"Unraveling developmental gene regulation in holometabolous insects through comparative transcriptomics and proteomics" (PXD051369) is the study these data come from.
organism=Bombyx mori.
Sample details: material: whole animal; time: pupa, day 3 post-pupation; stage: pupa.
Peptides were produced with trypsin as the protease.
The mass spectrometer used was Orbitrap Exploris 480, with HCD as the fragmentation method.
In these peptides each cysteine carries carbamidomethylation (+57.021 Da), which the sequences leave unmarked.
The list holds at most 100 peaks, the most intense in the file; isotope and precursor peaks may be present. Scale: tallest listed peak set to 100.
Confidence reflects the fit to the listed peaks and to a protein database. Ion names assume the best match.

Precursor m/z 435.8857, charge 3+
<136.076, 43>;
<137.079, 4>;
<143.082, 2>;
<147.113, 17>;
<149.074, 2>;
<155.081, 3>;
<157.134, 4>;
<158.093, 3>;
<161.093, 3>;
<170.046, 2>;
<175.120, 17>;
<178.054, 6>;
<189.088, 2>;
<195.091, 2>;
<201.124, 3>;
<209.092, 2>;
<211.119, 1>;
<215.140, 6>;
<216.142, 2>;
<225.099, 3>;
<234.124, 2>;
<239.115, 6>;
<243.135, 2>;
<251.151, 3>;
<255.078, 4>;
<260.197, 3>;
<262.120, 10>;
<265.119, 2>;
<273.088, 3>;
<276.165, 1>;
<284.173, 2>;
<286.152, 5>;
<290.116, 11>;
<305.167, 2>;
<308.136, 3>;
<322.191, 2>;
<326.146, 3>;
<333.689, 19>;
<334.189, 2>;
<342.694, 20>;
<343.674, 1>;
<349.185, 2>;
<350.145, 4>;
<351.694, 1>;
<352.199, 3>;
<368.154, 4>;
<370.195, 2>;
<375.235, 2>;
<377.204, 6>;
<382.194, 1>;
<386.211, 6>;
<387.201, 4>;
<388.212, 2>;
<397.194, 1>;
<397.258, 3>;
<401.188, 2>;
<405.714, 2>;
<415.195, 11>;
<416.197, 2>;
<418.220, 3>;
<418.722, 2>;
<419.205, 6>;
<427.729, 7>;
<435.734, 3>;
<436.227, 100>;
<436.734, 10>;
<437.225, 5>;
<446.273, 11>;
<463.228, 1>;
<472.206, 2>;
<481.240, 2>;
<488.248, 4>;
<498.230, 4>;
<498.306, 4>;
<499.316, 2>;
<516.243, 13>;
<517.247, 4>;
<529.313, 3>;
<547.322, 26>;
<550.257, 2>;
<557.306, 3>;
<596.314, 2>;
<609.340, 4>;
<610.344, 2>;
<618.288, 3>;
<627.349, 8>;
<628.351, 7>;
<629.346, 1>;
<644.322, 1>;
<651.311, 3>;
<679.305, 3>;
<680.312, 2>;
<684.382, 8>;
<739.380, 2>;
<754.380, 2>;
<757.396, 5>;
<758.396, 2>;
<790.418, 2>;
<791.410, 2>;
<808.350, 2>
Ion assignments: 147.113 y1 +K, 260.197 y2 +L, 397.258 y3 +H, 498.306 y4 +T, 627.349 y5 +E, 790.418 y6 +Y, 286.152 b2 +RE, 415.195 b3 +E, 516.243 b4 +T, 679.305 b5 +Y, 808.350 b6 +E, 609.340 y5-H2O, 498.230 b4-H2O, 387.201 a3, 488.248 a4, 651.311 a5, 334.189 int(THL-H2O), 352.199 int(THL), 481.240 int(ETHL), 136.076 imm(Y), 137.079 imm(Y) M+1, 416.197 b3 M+1, 517.247 b4 M+1, 610.344 y5-H2O M+1, 680.312 b5 M+1
Best hit: REETYETHLK
Certainty: confident, 99%
Elemental formula: C56H88N16O20
Precursor mass error: -0.6 ppm
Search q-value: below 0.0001
Source protein: Isoform 2 of Tropomyosin-2 (Q1HPQ0-2)
Precursor neutral mass: 1304.635 Da